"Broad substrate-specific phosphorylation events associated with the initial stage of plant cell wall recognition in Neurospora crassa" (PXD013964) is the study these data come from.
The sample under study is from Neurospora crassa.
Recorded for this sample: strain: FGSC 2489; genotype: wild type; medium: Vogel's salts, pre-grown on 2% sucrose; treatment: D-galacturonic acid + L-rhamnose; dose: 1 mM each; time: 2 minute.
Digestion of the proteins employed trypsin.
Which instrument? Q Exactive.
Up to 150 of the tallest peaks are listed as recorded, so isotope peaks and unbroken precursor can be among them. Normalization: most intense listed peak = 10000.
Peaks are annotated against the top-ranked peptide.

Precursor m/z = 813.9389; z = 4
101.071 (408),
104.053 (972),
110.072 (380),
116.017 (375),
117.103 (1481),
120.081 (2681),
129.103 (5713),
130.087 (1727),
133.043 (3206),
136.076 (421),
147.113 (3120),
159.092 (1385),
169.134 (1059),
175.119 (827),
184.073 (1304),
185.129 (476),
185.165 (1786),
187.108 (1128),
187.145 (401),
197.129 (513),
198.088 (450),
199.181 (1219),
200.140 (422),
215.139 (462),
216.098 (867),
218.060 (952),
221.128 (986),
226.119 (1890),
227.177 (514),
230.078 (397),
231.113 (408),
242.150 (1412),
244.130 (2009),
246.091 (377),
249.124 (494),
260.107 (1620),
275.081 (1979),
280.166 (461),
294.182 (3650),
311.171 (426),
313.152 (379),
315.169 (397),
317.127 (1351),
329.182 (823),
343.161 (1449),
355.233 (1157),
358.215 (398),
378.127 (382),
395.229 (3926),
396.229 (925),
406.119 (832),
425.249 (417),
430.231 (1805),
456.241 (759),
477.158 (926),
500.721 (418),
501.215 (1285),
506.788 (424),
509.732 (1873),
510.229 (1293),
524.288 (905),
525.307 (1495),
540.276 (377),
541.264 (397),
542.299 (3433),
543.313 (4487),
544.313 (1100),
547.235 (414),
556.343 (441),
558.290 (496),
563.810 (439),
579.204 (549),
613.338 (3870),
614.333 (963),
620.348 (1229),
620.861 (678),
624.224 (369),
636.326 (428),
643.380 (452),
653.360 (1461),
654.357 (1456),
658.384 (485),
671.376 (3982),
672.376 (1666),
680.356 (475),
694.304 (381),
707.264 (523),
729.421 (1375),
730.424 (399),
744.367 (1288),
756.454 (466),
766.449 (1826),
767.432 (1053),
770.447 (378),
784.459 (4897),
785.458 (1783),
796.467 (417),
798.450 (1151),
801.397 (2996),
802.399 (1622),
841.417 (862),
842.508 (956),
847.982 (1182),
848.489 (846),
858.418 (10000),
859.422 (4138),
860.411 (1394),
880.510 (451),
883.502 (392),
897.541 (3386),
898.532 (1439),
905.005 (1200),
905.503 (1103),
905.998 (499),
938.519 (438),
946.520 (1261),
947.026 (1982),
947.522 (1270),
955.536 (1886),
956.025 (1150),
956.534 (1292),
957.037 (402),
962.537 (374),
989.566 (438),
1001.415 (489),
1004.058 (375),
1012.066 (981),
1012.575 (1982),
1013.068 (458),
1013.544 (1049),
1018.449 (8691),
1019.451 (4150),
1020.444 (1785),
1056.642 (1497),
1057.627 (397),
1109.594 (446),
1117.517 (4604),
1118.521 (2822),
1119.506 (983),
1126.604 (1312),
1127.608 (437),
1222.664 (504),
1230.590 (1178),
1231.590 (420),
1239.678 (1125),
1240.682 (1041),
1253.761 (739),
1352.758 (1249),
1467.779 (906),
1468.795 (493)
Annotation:
101.071 imm Q
104.053 imm M
120.081 imm F
129.103 y1-H2O
130.087 y1-NH3
133.043 imm C(cam)
147.113 y1
187.108 b2
187.145 int TL-CO
197.129 int TL-H2O
198.088 int NT-H2O
199.181 int LI-CO
215.139 int TL
216.098 int NT
218.060 int C(+57.02)G
221.128 int FT-CO
227.177 int LI
230.078 int DN
231.113 int FT-H2O
242.150 int IQ
244.130 int DK
246.091 int GGM
249.124 int FT
260.107 int VC(+57.02)
275.081 int C(+57.02)GG
294.182 y2
311.171 int NTL-H2O
315.169 int VNT
317.127 int VC(+57.02)G
329.182 int NTL
343.161 int IDN
355.233 int IQL
395.229 y3
396.229 y3 13C
406.119 int C(+57.02)GGM
430.231 b4
500.721 y9-H2O 2+
501.215 y9-NH3 2+
506.788 b9 2+
509.732 y9 2+
510.229 y9 2+ 13C
524.288 y4-H2O
525.307 b5-H2O
542.299 y4
543.313 b5
544.313 b5 13C
563.810 b10 2+
613.338 y5
620.348 b11 2+
643.380 a6
653.360 b6-H2O
671.376 b6
672.376 b6 13C
744.367 y6
766.449 b7-H2O
767.432 b7-NH3
784.459 b7
785.458 b7 13C
798.450 b14 2+
801.397 y7
802.399 y7 13C
847.982 b15 2+
848.489 b15 2+ 13C
858.418 y8
859.422 y8 13C
880.510 b8-NH3
897.541 b8
905.005 b16 2+
905.503 b16 2+ 13C
905.998 b16 2+ 13C2
946.520 b17-H2O 2+
947.026 b17-NH3 2+
947.522 b17-NH3 2+ 13C
955.536 b17 2+
1001.415 y9-NH3
1012.066 b18 2+
1012.575 b9
1018.449 y9
1019.451 y9 13C
1109.594 b10-NH3
1117.517 y10
1118.521 y10 13C
1126.604 b10
1127.608 b10 13C
1222.664 b11-NH3
1230.590 y11
1231.590 y11 13C
1239.678 b11
1240.682 b11 13C
1352.758 b12
1467.779 b13
1468.795 b13 13C
Match: VSDKIQLIDNLLDKVNTLIVC(+57.02)GGMAFTFK
Assignment confidence: 99%
Molecular formula: C146H242N36O43S2 | Calculated mass: 3251.7298 Da | Matched intensity: 79% | Cleavages seen: 26 of 28 | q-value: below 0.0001 | Organism: Neurospora crassa | Neutral mass: 3251.726 Da | Order not fixed by the main ion series: V1-S2, D3-K4